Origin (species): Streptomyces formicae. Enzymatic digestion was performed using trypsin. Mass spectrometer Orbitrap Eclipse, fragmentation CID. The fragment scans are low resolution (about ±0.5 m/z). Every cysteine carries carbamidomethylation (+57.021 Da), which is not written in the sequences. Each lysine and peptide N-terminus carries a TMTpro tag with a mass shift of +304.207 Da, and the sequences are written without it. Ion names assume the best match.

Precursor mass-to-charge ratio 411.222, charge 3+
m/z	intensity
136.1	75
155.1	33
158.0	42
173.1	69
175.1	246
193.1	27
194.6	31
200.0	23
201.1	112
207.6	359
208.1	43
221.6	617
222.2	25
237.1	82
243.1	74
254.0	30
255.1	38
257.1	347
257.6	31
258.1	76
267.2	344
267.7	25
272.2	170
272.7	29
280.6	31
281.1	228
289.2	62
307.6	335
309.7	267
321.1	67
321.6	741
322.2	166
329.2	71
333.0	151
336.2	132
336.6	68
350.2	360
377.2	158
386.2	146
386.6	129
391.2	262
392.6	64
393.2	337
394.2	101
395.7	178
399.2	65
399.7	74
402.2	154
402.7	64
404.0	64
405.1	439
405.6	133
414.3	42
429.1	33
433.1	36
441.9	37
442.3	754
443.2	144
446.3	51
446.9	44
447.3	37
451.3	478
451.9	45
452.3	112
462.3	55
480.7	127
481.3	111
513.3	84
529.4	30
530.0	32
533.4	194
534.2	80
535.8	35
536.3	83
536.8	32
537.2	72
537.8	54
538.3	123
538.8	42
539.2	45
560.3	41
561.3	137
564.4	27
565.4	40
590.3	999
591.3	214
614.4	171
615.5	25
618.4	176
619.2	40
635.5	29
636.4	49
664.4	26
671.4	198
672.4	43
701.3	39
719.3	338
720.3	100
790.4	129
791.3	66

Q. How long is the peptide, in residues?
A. 8 residues long.

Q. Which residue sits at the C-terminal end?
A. R, arginine.

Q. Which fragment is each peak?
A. 175.1 is y(1) +R | 272.2 is y(2) +P | 386.2 is y(3) +N | 533.4 is y(4) +F | 267.2 is y(4)++ | 590.3 is y(5) +G | 719.3 is y(6) +E | 790.4 is y(7) +A | 395.7 is y(7)++ | 442.3 is b(1) +H | 221.6 is b(1)++ | 513.3 is b(2) +A | 257.1 is b(2)++ | 321.6 is b(3)++ +E | 350.2 is b(4)++ +G | 480.7 is b(6)++ +FN | 414.3 is a(1) | 614.4 is a(3) | 443.2 is b(1) isotope | 534.2 is y(4) isotope | 591.3 is y(5) isotope | 720.3 is y(6) isotope | 791.3 is y(7) isotope

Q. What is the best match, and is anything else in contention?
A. HAEGFNPR, 99%

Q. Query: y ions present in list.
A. y1, y2, y3, y4, y5, y6 and y7.

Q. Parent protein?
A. MoxR-like ATPase (KY5_3182, A0A291Q8S5), residues 201 to 208; it is shared, with other genes numbering 1.

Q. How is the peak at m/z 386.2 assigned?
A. Peak at m/z 386.2, assigned y(3): the last 3 residues (NPR), charge 1+.